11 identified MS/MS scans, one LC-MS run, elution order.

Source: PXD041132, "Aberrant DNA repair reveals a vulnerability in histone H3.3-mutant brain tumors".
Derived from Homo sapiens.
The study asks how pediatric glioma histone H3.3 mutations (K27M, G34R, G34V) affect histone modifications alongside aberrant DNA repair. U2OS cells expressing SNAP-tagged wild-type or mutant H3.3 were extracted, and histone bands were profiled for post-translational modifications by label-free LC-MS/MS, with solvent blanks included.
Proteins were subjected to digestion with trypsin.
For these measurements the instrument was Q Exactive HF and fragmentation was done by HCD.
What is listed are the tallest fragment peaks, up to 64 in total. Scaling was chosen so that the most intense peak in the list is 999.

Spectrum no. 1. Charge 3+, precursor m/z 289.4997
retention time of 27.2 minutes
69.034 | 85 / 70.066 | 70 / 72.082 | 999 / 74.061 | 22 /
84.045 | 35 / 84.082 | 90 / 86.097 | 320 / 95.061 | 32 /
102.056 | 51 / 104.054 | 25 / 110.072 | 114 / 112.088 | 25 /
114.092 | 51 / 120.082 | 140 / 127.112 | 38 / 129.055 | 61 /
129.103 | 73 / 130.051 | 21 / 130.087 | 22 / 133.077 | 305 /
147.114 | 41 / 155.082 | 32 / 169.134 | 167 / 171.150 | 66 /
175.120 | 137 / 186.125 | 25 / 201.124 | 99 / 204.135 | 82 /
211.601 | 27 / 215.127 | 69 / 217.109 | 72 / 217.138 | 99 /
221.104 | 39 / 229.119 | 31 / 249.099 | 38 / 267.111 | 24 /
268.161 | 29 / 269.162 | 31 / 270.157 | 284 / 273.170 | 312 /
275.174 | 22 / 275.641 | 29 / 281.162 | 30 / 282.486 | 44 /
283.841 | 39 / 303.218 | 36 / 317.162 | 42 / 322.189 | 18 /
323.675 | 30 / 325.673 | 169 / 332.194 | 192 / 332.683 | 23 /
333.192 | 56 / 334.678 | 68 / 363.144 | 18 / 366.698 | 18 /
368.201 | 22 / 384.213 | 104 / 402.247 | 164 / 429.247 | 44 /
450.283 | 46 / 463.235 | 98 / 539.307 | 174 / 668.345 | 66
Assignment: VVEHNIR - confident
Mods: none; Protein match: 26S proteasome non-ATPase regulatory subunit 12 (PSMD12, O00232); Order not shown by the fragments: N5-I6
Identified fragments:
72.082	immonium V
86.097	immonium L/I
270.157	y4(2+)
539.307	y4
325.673	y5-18(2+)
402.247	y3
175.120	y1
110.072	immonium H
384.213	y6(2+)
201.124	internal VE-28
334.678	y5(2+)
668.345	y5
171.150	a2
102.056	immonium E
249.099	internal EH-18
84.045	immonium E-18
229.119	internal VE
112.088	immonium R-17
267.111	internal EH

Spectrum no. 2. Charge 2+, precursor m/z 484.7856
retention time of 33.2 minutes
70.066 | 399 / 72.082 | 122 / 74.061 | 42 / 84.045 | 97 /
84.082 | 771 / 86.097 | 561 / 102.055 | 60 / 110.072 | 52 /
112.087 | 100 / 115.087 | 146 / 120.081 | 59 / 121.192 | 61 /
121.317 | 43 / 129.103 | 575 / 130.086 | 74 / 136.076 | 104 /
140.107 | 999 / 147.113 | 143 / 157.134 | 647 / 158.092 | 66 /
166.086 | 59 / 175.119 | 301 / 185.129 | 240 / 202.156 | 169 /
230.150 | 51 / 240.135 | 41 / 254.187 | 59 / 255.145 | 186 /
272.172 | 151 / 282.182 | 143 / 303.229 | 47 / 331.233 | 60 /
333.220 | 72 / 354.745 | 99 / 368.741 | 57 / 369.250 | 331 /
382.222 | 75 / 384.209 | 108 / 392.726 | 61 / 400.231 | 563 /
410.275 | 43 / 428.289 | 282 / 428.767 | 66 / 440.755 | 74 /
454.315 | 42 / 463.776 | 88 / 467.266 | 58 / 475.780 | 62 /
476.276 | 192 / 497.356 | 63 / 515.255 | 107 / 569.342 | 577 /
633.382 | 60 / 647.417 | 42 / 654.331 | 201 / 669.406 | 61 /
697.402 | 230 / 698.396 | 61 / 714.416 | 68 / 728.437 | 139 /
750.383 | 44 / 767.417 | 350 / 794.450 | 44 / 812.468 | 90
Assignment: ALLRDQPR - confident
Mods: none; Protein match: Ribosomal RNA processing protein 1 homolog A (RRP1, P56182); Order not shown by the fragments: A1-L2, L3-R4
Identified fragments:
157.134	a2
569.342	b5
400.231	y3
86.097	immonium L/I
70.066	immonium P
767.417	y6-17
175.119	y1
185.129	b2
697.402	b6
654.331	y5-17
476.276	prec-17(2+)
255.145	y2-17
272.172	y2
384.209	y6-17(2+)
515.255	y4
112.087	immonium R-17
84.045	immonium Q-17
382.222	y3-18
440.755	y7-17(2+)
158.092	y1-17
475.780	prec-18(2+)
392.726	y6(2+)
669.406	a6
794.450	b7
454.315	b4

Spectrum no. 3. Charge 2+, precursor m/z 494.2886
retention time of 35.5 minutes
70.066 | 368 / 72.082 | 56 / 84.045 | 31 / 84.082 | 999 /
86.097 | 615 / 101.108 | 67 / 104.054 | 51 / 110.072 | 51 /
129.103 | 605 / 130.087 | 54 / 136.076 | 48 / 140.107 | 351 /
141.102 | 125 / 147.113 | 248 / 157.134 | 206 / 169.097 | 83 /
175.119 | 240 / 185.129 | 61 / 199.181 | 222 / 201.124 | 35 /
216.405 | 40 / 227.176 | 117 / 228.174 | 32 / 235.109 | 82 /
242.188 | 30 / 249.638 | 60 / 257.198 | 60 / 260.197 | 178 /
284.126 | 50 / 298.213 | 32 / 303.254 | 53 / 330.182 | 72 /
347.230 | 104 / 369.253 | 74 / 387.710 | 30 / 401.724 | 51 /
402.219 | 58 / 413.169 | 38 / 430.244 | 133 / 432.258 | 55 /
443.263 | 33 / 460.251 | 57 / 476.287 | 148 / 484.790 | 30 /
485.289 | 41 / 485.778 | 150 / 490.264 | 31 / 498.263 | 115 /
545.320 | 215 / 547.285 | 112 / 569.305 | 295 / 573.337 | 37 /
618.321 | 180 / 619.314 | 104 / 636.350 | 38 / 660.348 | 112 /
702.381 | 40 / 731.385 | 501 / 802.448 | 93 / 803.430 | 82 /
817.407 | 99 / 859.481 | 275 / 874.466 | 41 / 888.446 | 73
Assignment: KKADWALR - confident
Mods: none; Order not shown by the fragments: W5-L7
Identified fragments:
84.082	immonium K-17
86.097	immonium L/I
731.385	y6
859.481	y7
175.119	y1
545.320	y4
485.778	prec-17(2+)
430.244	y7(2+)
660.348	y5
101.108	a1
257.198	b2
485.289	prec-18(2+)
443.263	b4

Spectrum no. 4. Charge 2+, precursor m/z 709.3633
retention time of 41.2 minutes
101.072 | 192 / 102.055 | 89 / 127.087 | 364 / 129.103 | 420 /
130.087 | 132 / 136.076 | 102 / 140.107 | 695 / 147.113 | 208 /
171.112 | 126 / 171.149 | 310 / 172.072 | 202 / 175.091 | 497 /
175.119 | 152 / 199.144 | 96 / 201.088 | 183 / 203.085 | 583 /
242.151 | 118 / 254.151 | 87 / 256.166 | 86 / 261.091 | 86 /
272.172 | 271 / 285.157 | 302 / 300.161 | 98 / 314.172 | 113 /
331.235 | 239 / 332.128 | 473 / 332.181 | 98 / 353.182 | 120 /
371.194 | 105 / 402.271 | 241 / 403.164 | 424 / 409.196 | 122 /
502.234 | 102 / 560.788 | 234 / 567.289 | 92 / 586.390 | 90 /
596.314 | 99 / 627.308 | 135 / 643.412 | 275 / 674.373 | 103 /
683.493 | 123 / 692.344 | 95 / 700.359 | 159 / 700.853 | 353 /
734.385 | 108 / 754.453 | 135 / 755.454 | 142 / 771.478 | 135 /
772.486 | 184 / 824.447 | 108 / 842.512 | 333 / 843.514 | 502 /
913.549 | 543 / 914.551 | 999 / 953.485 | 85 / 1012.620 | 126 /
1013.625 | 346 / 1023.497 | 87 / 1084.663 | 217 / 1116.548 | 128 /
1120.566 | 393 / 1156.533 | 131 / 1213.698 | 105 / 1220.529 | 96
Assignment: NGLYEIENGRPR - fairly confident
Mods: none; Protein match: ADP-ribose pyrophosphatase, mitochondrial (NUDT9, Q9BW91); Order not shown by the fragments: N1-G2, Y4-R10
Identified fragments:
700.853	prec-17(2+)
285.157	b3
272.172	y2
172.072	b2
700.359	prec-18(2+)
175.119	y1
1116.548	y9-17
136.076	immonium Y
567.289	y9(2+)
102.055	immonium E
953.485	y8-17

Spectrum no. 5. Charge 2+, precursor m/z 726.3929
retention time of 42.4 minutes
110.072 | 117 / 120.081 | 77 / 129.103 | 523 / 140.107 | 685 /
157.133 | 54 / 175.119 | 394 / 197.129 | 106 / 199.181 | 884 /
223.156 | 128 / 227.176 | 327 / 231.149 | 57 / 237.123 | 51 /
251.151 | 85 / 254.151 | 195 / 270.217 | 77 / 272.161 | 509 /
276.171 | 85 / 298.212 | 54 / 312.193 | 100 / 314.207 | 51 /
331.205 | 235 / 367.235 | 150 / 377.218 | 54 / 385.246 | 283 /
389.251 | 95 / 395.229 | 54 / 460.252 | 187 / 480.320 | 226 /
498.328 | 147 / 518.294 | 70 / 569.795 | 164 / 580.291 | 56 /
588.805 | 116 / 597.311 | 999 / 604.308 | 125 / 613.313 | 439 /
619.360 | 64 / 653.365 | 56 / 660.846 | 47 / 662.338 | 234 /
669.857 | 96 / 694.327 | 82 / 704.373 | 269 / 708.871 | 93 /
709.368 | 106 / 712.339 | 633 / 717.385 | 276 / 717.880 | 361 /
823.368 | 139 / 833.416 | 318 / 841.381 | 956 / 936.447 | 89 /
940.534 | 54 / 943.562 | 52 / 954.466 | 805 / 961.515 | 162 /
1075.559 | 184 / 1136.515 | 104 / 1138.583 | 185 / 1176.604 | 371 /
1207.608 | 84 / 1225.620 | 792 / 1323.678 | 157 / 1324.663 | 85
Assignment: KFTNKEWETIR - fairly confident
Mods: none; Protein match: L-aminoadipate-semialdehyde dehydrogenase-phosphopantetheinyl transferase (AASDHPPT, Q9NRN7); Order not shown by the fragments: T9-I10
Identified fragments:
175.119	y1
1176.604	y9
717.880	prec-17(2+)
833.416	y6
717.385	prec-18(2+)
704.373	y5
662.338	y10(2+)
1075.559	y8
961.515	y7
1323.678	y10
588.805	y9(2+)
389.251	y3
276.171	b2
120.081	immonium F
518.294	y4
619.360	b5
580.291	y9-17(2+)
377.218	b3

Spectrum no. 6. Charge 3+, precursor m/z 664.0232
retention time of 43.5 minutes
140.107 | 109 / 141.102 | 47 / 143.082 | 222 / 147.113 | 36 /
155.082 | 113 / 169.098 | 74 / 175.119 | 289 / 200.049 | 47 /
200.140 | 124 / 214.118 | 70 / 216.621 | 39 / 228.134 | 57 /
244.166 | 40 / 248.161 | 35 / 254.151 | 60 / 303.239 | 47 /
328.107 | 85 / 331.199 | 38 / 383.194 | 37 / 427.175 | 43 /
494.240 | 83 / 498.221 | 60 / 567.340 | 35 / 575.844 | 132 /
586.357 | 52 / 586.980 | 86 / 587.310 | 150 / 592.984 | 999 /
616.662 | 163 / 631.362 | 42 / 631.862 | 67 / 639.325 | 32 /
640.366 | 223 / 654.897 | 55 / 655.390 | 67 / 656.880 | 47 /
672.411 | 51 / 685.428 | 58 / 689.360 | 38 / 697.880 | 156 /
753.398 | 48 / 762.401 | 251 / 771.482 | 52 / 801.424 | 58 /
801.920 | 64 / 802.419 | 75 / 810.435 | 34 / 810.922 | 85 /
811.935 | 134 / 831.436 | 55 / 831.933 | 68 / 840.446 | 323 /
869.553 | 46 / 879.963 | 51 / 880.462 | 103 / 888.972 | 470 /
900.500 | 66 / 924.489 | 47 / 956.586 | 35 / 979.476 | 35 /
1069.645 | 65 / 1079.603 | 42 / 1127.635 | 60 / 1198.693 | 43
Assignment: AAAPGVEDEPLLRENPRR - confident
Mods: none; Protein match: Ribonucleoside-diphosphate reductase subunit M2 (RRM2, P31350); Order not shown by the fragments: P10-R17
Identified fragments:
592.984	y15(3+)
888.972	y15(2+)
840.446	y14(2+)
175.119	y1
762.401	y12(2+)
640.366	y10(2+)
143.082	b2
616.662	y16(3+)
697.880	y11(2+)
811.935	y13(2+)
575.844	y9(2+)
155.082	internal PG
880.462	y15-17(2+)
169.098	internal AP
214.118	b3
831.933	y14-17(2+)
498.221	internal PGVED
254.151	internal PGV
831.436	y14-18(2+)
879.963	y15-18(2+)
753.398	y12-18(2+)
141.102	internal AP-28
924.489	y16(2+)
631.362	y10-18(2+)
689.360	y11-17(2+)
383.194	internal PGVE
810.435	y6-17

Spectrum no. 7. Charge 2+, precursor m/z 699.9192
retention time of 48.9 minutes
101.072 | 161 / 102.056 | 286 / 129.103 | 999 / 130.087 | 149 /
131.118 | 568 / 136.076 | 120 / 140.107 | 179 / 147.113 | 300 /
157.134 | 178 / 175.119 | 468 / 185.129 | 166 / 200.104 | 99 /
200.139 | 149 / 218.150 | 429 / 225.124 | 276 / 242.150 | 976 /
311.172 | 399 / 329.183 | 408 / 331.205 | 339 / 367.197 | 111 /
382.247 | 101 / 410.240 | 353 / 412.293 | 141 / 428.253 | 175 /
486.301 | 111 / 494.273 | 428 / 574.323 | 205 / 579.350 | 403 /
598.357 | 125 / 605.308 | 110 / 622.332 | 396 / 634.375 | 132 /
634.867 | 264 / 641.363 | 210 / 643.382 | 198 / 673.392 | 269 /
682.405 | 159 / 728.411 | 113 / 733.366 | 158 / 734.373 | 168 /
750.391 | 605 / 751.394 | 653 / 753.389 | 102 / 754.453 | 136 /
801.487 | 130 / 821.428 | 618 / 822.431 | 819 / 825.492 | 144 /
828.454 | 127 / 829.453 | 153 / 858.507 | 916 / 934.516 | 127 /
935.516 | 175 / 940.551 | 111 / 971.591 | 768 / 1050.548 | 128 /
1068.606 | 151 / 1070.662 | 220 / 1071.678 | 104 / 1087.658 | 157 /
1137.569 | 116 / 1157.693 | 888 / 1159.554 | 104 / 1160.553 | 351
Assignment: LQSVLGKVNEIAK - confident
Mods: none; Protein match: Dynactin subunit 2 (DCTN2, Q13561); Order not shown by the fragments: N9-E10
Identified fragments:
129.103	y1-18
242.150	b2
858.507	y8
1157.693	y11
971.591	y9
218.150	y2
329.183	b3
579.350	y11(2+)
311.172	b3-18
410.240	b4-18
147.113	y1
102.056	immonium E
225.124	b2-17
673.392	y6
634.867	y12-17(2+)
1070.662	y10
574.323	y5
643.382	y12(2+)
428.253	b4
101.072	immonium Q
1068.606	b10
130.087	y1-17
200.139	y2-18
634.375	y12-18(2+)
801.487	y7
598.357	b6
486.301	y9(2+)
Probably mixed in: LAKVDATEESDLAQQYGVR/3 at m/z 698.36, with y1 175.119, b2 185.129, b4 412.293, y4 494.273, y5 622.332, y6 750.391, y7 821.428, y8 934.516, b11 1159.554

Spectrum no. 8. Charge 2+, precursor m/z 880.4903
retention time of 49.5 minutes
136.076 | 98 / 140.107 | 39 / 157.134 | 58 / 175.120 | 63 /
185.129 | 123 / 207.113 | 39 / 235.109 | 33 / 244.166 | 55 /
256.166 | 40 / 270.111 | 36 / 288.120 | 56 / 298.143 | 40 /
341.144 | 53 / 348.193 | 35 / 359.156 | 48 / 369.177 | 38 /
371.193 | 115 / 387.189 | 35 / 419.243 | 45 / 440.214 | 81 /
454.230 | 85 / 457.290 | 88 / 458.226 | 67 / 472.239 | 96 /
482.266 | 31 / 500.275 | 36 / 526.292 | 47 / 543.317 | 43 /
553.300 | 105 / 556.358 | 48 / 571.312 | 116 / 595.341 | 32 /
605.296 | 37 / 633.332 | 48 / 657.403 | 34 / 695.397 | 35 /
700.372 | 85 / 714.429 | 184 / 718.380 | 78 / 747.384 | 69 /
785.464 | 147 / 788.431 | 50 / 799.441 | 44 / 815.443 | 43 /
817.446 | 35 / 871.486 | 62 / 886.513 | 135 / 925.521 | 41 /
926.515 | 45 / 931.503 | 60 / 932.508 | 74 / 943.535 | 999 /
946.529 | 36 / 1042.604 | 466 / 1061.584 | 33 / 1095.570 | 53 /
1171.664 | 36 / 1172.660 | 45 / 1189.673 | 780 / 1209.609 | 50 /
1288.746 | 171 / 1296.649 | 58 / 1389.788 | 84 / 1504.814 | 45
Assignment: LAADTVFVGTAGTVGRPK - confident
Mods: none; Protein match: Testis-specific Y-encoded-like protein 5 (TSPYL5, Q86VY4); Order not shown by the fragments: L1-A2, G15-R16, P17-K18
Identified fragments:
943.535	y10
1189.673	y12
1042.604	y11
714.429	y7
1288.746	y13
785.464	y8
886.513	y9
185.129	b2
571.312	b6
371.193	b4
553.300	b6-18
472.239	b5
457.290	y4
700.372	b7-18
454.230	b5-18
1389.788	y14
718.380	b7
871.486	prec-18(2+)
157.134	a2
288.120	internal ADT
244.166	y2
788.431	y16(2+)
359.156	internal AADT
556.358	y5
1504.814	y15
926.515	y10-17
1172.660	y12-18 M+1
799.441	b8-18
815.443	y17-17(2+)
543.317	a6
925.521	y10-18
256.166	b3
270.111	internal ADT-18
1171.664	y12-18
348.193	internal TVF
387.189	internal ADTV
817.446	b8
695.397	y14(2+)
657.403	y6
595.341	y12(2+)

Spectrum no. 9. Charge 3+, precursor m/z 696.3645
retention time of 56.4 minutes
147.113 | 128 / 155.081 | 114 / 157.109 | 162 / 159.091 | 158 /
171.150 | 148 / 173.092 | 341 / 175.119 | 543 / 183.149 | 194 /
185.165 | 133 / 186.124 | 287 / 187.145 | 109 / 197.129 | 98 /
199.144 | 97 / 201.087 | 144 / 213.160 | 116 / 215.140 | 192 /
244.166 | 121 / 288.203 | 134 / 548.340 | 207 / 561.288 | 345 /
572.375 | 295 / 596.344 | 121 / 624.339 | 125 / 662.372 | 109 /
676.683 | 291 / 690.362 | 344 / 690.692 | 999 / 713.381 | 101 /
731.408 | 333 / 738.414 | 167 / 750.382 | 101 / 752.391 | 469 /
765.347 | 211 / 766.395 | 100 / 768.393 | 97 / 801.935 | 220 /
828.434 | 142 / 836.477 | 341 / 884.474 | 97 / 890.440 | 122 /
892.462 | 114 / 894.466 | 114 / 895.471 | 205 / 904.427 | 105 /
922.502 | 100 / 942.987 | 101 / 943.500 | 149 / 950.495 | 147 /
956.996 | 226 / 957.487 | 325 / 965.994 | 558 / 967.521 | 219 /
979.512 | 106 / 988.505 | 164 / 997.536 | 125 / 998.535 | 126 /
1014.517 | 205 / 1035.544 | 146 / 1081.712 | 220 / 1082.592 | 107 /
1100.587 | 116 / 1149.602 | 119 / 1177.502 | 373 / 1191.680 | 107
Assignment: RPVQAWVESLRGFEQER - confident
Mods: none; Protein match: Large ribosomal subunit protein uL4m (MRPL4, Q9BYD3); Order not shown by the fragments: P2-A5, V7-E8, S9-R11, G12-E14
Identified fragments:
690.692	prec-17(3+)
965.994	y16(2+)
175.119	y1
561.288	y9(2+)
690.362	prec-18(3+)
957.487	y16-17(2+)
956.996	b16(2+)
765.347	y6
738.414	b6
157.109	y1-18
159.091	immonium W
1035.544	b9-18
828.434	b14(2+)
1149.602	b10-17
892.462	b15(2+)
904.427	y7-17
768.393	y12(2+)

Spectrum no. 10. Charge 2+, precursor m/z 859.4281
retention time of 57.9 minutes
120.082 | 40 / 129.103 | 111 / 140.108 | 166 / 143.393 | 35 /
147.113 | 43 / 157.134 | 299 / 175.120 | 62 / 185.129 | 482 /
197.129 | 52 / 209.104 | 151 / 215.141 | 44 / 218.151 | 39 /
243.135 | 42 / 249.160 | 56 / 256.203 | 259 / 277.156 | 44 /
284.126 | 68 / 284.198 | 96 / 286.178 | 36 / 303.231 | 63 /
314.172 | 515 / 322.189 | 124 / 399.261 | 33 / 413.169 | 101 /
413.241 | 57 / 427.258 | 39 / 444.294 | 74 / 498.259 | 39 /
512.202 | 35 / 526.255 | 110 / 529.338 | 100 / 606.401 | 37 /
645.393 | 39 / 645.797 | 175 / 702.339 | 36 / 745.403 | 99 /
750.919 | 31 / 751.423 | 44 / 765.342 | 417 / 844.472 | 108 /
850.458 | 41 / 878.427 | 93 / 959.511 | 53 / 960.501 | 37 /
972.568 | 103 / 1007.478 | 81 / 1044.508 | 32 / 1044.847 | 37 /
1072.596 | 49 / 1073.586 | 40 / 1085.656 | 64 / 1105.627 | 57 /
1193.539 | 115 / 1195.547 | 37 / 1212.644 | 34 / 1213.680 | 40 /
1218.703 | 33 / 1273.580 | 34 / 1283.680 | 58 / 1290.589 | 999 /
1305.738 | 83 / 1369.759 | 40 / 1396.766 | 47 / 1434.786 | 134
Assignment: MEDEQLKVWDVIGR - fairly confident
Mods: none; Protein match: Copper chaperone for superoxide dismutase (CCS, O14618); Order not shown by the fragments: M1-Q5, W9-D10, V11-G13
Identified fragments:
844.472	y7
972.568	y8
745.403	y6
444.294	y4
1085.656	y9
175.120	y1

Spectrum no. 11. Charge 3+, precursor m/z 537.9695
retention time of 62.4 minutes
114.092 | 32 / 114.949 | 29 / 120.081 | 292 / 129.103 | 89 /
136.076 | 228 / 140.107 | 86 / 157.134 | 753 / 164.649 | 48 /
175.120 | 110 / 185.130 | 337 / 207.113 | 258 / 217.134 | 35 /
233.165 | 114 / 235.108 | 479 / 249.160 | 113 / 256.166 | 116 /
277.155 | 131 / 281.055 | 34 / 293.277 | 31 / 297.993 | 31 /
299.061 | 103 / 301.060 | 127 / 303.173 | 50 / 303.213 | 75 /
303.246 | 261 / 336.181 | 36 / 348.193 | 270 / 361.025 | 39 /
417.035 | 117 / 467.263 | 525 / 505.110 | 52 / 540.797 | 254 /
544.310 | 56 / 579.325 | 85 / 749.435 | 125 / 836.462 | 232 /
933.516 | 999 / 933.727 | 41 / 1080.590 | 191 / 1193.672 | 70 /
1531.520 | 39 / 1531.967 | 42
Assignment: AIAYLFPSGLFEKR - confident
Mods: none; Protein match: Small ribosomal subunit protein uS9m (MRPS9, P82933); Order not shown by the fragments: A1-I2, G9-L10, F11-E12
Identified fragments:
933.516	y8
157.134	a2
467.263	y8(2+)
235.108	internal AY
185.130	b2
120.081	immonium F
348.193	internal IAY
207.113	internal AY-28
540.797	y9(2+)
836.462	y7
136.076	immonium Y
1080.590	y9
277.155	internal YL
749.435	y6
256.166	b3
249.160	internal YL-28
175.120	y1
579.325	y4
303.213	y2
1193.672	y10